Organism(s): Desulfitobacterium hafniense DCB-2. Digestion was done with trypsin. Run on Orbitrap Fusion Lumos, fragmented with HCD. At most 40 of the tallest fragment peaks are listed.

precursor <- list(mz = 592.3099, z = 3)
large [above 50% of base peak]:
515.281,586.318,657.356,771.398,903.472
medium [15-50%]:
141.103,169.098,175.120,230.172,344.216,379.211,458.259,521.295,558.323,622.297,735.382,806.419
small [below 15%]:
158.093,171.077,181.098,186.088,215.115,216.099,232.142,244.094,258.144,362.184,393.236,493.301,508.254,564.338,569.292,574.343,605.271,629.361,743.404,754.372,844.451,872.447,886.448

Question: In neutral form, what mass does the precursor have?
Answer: By the relation M = (m/z − 1.00728) × 3, M is 1773.908 Da.

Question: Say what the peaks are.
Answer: 175.120 -> y(1), 232.142 -> y(2), 379.211 -> y(3), 508.254 -> y(4), 622.297 -> y(5), 735.382 -> y(6), 806.419 -> y(7), 903.472 -> y(8), 344.216 -> b(1), 458.259 -> b(2), 515.281 -> b(3), 586.318 -> b(4), 657.356 -> b(5), 771.398 -> b(6), 872.447 -> b(7), 158.093 -> y(1)-NH3, 215.115 -> y(2)-NH3, 362.184 -> y(3)-NH3, 605.271 -> y(5)-NH3, 886.448 -> y(8)-NH3, 569.292 -> b(4)-NH3, 754.372 -> b(6)-NH3, 558.323 -> a(4), 629.361 -> a(5), 743.404 -> a(6), 844.451 -> a(7), 141.103 -> int(PA-CO), 169.098 -> int(PA), 186.088 -> int(AN), 216.099 -> int(NT), 244.094 -> int(NE), 230.172 -> intact tag

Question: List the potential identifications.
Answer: (tmt)-NNGAANTPALNEFGR, near certain, 99%